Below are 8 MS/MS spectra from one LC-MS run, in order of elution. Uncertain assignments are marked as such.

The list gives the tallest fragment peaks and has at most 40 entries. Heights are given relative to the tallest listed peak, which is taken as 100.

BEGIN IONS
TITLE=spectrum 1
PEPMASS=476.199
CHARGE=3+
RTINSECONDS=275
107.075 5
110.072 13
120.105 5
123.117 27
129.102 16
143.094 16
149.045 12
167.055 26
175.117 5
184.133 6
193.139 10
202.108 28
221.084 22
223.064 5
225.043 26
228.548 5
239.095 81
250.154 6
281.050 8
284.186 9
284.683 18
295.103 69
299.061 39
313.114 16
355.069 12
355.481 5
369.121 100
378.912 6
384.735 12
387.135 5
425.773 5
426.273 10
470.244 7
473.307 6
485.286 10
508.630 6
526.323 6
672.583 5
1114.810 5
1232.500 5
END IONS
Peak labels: no ion series assigned
Best candidate: unknown

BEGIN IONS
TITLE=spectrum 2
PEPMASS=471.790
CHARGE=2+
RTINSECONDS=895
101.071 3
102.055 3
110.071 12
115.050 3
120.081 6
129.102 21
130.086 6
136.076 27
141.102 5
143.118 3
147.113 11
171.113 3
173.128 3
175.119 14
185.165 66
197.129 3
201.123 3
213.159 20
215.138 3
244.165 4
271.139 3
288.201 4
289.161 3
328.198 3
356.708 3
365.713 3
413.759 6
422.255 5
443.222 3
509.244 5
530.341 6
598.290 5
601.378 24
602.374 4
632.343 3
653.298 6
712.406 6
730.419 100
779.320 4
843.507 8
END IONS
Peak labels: 175.119 -> y1 +R; 288.201 -> y2 +I; 530.341 -> y3 +K(+114.04); 601.378 -> y4 +A; 730.419 -> y5 +E; 365.713 -> y5^2+; 843.507 -> y6 +I; 422.255 -> y6^2+; 213.159 -> b2 +VI; 712.406 -> y5-H2O; 356.708 -> y5-H2O^2+; 185.165 -> a2; 443.222 -> EAK(+114.04) internal; 102.055 -> imm. E
Best candidate: VIEAK(+114.04)IR, 95%
Order not shown by the fragments: none

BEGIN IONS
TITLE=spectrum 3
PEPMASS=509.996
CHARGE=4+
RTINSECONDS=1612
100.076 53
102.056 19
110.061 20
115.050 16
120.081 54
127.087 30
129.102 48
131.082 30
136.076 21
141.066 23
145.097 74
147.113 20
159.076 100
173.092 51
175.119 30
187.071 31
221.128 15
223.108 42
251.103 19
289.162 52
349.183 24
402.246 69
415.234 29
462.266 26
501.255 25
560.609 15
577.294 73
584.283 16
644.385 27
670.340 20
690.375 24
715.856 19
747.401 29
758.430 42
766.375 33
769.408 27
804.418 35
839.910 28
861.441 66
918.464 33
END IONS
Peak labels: 175.119 -> y1 +R; 289.162 -> y2 +N; 402.246 -> y3 +L; 644.385 -> y4 +K(+114.04); 758.430 -> y5 +N; 415.234 -> y6^2+ +A; 715.856 -> y11^2+; 766.375 -> y12^2+ +T; 839.910 -> y13^2+ +F; 173.092 -> b2 +AT; 145.097 -> a2; 102.056 -> imm. E; 120.081 -> imm. F
Best candidate: ATGEFTKDENDANK(+114.04)LNR, 98%
Order not shown by the fragments: A1-T2, G3-E4, K7-D11

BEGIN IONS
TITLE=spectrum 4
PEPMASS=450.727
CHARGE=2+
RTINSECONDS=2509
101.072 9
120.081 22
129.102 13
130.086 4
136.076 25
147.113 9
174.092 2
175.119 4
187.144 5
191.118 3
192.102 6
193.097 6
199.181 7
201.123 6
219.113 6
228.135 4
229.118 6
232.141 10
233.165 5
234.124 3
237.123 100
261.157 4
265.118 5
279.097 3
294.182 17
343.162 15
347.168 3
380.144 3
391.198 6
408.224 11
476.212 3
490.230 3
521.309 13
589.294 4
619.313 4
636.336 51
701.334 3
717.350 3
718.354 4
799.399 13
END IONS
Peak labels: 147.113 -> y1 +K; 294.182 -> y2 +F; 408.224 -> y3 +N; 521.309 -> y4 +L; 261.157 -> y4^2+; 636.336 -> y5 +D; 799.399 -> y6 +Y; 265.118 -> b2 +TY; 380.144 -> b3 +D; 129.102 -> y1-H2O; 130.086 -> y1-NH3; 391.198 -> y3-NH3; 619.313 -> y5-NH3; 237.123 -> a2; 201.123 -> DL-CO internal; 228.135 -> LN internal; 229.118 -> DL internal; 279.097 -> YD internal; 343.162 -> DLN internal; 490.230 -> DLNF internal; 120.081 -> imm. F; 136.076 -> imm. Y
Best candidate: TYDLNFK, 95%
Order not shown by the fragments: none
Probably mixed in: LIFAGKQLEDGR, charge 3, m/z 449.59; its peaks: 175.119 -> y1; 232.141 -> y2; 347.168 -> y3; 476.212 -> y4; 589.294 -> y5; 717.350 -> y6

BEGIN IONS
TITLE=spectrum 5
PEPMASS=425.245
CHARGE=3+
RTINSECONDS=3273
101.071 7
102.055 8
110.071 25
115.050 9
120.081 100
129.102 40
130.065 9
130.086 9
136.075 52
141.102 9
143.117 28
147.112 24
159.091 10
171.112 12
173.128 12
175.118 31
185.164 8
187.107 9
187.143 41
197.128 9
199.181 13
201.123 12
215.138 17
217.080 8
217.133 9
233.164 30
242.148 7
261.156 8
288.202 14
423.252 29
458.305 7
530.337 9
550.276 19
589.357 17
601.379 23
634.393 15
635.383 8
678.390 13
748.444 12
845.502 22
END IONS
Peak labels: 175.118 -> y1 +R; 288.202 -> y2 +L; 530.337 -> y3 +K(+114.04); 601.379 -> y4 +A; 748.444 -> y5 +F; 845.502 -> y6 +P; 423.252 -> y6^2+; 215.138 -> b2 +LT; 197.128 -> b2-H2O; 187.143 -> a2; 217.080 -> TD internal; 120.081 -> imm. F
Best candidate: LTDVPFAK(+114.04)LR, 95%
Order not shown by the fragments: L1-T2, D3-V4

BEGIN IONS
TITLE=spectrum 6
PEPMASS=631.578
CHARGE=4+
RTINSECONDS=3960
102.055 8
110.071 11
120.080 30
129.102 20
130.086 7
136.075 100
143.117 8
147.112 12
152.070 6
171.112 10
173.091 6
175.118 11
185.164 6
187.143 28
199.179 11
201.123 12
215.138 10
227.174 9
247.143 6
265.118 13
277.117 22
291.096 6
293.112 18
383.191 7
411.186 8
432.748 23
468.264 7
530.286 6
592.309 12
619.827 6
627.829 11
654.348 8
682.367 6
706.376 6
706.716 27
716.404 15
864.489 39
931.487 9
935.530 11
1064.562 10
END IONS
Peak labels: 147.112 -> y1 +K; 654.348 -> y5; 864.489 -> y7 +PL; 432.748 -> y7^2+; 935.530 -> y8 +A; 468.264 -> y8^2+; 1064.562 -> y9 +E; 706.716 -> y18^3+; 530.286 -> y18^4+; 277.117 -> b2 +(+42.01)-AY; 129.102 -> y1-H2O; 130.086 -> y1-NH3; 143.117 -> GL-CO internal; 171.112 -> GL internal; 265.118 -> YE-CO internal; 293.112 -> YE internal; 102.055 -> imm. E; 110.071 -> imm. H; 136.075 -> imm. Y
Best candidate: (+42.01)-AYEPM(+15.99)K(+114.04)PTKAGLEAPLEQIHK, 45%; else (+42.01)-AYEPM(+15.99)KPTK(+114.04)AGLEAPLEQIHK, 40%
The fragments leave the site open.
Protein: Small ribosomal subunit protein uS10y (RPS20B, Q9STY6)
Position in protein: 2-22

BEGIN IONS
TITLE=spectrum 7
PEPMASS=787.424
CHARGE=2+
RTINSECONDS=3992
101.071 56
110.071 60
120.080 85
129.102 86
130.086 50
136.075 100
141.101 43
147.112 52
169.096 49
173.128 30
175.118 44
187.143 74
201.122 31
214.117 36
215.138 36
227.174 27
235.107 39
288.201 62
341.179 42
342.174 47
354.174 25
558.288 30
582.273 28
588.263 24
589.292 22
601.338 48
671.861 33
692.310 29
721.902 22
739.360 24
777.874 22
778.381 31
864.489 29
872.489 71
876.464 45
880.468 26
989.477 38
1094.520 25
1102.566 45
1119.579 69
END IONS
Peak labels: no ion series assigned
Best candidate: unassigned

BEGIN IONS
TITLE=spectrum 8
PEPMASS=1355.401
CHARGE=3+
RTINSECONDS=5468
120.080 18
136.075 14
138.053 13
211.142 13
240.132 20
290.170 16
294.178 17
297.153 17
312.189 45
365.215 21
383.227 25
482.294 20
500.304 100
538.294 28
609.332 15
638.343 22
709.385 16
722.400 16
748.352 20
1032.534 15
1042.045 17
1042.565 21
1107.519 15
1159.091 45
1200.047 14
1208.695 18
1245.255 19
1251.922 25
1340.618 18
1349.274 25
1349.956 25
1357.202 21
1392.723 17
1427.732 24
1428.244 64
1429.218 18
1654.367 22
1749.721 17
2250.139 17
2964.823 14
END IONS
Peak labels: no ion series assigned
Best candidate: none found

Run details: The sample comes from Arabidopsis thaliana. Recorded for this sample: material: seedling; treatment: dexamethasone (DEX); dose: 10 uM; time: 6 h; medium: Murashige and Skoog medium; extract: ubiquitin remnant (K-ε-GG) peptide immunoprecipitation. The protease here was trypsin. The spectra come from Q Exactive Plus, and fragmentation was by HCD.